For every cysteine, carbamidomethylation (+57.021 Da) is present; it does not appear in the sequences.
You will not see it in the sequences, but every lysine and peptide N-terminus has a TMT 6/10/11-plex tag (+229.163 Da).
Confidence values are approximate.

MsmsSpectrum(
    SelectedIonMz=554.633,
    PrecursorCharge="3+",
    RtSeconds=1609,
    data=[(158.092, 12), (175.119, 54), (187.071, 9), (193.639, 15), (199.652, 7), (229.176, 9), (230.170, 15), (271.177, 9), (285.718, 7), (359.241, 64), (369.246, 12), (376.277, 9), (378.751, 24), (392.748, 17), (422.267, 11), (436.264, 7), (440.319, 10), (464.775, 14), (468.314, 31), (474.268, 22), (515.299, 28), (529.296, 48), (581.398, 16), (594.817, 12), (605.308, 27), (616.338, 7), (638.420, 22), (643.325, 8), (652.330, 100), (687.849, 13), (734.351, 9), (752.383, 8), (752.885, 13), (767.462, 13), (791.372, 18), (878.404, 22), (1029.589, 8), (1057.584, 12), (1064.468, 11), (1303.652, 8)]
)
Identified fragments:
- 158.092: y1-NH3
- 175.119: y1
- 187.071: internal GE
- 193.639: b1^2
- 230.170: cleaved tag
- 271.177: y2-NH3
- 359.241: y3
- 392.748: b5^2
- 436.264: b6^2
- 464.775: b7^2
- 468.314: b2-NH3
- 474.268: y4
- 529.296: b8^2
- 581.398: b3-NH3
- 594.817: b9^2
- 605.308: y5
- 638.420: b4-NH3
- 643.325: b10-H2O^2
- 652.330: b10^2
- 687.849: b11^2
- 734.351: y6
- 767.462: b5-NH3
- 791.372: y7
- 878.404: y8
- 1029.589: a8
- 1057.584: b8
- 1064.468: y10
- 1303.652: b10
Assignment: RVLGESGEMDALR
Chance of being right: 99%
Mods: only the fixed ones | Elemental formula: C66[13C]4H121N20[15N]O23S | Calculated mass: 1660.8769 Da | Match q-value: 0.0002 | Measured neutral mass: 1660.877 Da | Residues the ladder does not order: V2-L3, G4-E5

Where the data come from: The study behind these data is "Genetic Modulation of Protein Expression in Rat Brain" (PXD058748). The sample analysed here came from Rattus norvegicus. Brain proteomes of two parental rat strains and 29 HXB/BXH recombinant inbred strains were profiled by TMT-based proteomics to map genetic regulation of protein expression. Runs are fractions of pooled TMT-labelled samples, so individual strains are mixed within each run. Recorded for this sample: material: whole brain. Digestion: trypsin. Data were collected with HCD fragmentation on Orbitrap Fusion.